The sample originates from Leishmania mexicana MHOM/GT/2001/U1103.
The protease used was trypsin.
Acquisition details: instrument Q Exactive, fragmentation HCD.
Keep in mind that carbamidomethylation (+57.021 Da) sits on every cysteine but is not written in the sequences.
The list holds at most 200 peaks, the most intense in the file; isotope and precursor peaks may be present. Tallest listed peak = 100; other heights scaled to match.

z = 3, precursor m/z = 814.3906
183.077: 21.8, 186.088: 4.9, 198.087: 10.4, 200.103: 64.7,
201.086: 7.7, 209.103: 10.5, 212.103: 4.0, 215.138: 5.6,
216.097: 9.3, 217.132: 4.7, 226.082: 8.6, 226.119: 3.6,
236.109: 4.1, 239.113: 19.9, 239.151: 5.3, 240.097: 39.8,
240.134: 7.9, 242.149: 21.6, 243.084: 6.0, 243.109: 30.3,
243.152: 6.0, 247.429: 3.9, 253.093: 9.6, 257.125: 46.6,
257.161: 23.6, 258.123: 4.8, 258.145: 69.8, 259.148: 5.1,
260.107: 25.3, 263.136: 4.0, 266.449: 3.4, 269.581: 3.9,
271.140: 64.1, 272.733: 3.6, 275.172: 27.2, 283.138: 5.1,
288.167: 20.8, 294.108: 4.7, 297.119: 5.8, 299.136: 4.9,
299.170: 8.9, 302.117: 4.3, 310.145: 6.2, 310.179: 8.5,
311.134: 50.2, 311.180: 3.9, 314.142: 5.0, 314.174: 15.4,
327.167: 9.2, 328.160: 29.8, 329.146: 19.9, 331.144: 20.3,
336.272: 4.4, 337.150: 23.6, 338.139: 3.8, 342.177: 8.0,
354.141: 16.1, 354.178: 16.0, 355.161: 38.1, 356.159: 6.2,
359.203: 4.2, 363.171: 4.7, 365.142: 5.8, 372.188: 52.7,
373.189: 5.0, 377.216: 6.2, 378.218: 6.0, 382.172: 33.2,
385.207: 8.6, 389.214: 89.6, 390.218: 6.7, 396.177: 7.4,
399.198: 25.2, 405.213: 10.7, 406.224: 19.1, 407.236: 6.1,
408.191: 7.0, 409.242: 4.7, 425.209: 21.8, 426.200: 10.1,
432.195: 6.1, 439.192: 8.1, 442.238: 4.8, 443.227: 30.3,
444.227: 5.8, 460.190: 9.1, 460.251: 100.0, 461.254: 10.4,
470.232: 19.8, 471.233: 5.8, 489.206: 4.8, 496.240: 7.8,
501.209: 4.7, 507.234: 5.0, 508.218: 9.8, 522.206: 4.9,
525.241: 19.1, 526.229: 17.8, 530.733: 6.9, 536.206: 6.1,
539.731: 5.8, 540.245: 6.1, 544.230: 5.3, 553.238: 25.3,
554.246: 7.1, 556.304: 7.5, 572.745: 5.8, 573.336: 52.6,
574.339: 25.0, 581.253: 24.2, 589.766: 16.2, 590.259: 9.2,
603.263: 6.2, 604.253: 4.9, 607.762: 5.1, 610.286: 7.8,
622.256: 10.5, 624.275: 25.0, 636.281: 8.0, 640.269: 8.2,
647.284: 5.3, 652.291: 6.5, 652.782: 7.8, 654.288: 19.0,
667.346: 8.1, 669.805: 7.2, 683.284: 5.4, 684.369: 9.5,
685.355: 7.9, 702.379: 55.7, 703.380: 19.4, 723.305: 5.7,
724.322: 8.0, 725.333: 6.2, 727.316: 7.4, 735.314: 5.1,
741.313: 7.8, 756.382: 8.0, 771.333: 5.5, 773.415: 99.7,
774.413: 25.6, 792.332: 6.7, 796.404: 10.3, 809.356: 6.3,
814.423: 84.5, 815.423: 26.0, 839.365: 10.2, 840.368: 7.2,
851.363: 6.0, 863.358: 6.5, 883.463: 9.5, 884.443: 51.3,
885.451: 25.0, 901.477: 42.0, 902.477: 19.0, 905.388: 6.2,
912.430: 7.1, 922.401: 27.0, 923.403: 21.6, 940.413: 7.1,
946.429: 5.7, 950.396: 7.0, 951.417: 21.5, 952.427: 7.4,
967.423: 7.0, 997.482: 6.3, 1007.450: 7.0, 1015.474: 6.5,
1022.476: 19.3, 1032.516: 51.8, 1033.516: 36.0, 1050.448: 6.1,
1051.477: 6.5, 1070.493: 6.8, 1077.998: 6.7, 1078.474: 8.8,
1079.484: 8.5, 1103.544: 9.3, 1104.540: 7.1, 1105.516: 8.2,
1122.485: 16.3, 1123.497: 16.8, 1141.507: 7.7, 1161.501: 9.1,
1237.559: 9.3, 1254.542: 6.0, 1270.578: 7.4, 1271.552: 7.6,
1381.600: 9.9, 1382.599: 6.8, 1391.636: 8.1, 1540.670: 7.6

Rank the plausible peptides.
AAQQAQTDHATNTAMQAELANQK
Posterior probability: 0.95

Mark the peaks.
- int(AE-H2O), 183.077
- int(AN), 186.088
- int(TN-H2O), 198.087
- int(AQ), 200.103
- int(AE), 201.086
- int(HA), 209.103
- int(TN), 216.097
- int(NQ), 243.109
- int(DH), 253.093
- int(QQ), 257.125
- y2-H2O, 257.161
- y2-NH3, 258.145
- y2-NH3 isotope, 259.148
- int(MQ), 260.107
- b3, 271.140
- y2, 275.172
- int(LAN), 299.170
- int(QAE-H2O), 311.134
- int(AQQ), 328.160
- int(QAE), 329.146
- int(AMQ), 331.144
- int(TDH), 354.141
- y3-NH3, 372.188
- y3-NH3 isotope, 373.189
- b4-NH3, 382.172
- int(AELA), 385.207
- y3, 389.214
- y3 isotope, 390.218
- b4, 399.198
- y8-H2O++, 442.238
- y4-NH3, 443.227
- y4-NH3 isotope, 444.227
- int(MQAE), 460.190
- y4, 460.251
- y4 isotope, 461.254
- b5, 470.232
- b5 isotope, 471.233
- y5-NH3, 556.304
- y5, 573.336
- y5 isotope, 574.339
- b13++, 669.805
- y6-H2O, 684.369
- y6-NH3, 685.355
- y6, 702.379
- y6 isotope, 703.380
- y7-NH3, 756.382
- y7, 773.415
- y7 isotope, 774.413
- y8-H2O, 883.463
- y8-NH3, 884.443
- y8-NH3 isotope, 885.451
- y8, 901.477
- y8 isotope, 902.477
- b9, 951.417
- b9 isotope, 952.427
- b10, 1022.476
- y9, 1032.516
- y9 isotope, 1033.516
- y10, 1103.544
- y10 isotope, 1104.540
- b12, 1237.559
- b14-H2O, 1391.636
- b15, 1540.670

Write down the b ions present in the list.
b3, b4, b5, b9, b10, b12, b13 and b15.

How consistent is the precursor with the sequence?
A theoretical m/z of 814.3873 puts the error at +4.0 ppm.

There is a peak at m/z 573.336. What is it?
The peak at m/z 573.336 is the ion y5, which here means the last 5 residues (LANQK), charge 1+.

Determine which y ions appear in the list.
y2, y3, y4, y5, y6, y7, y8, y9 and y10.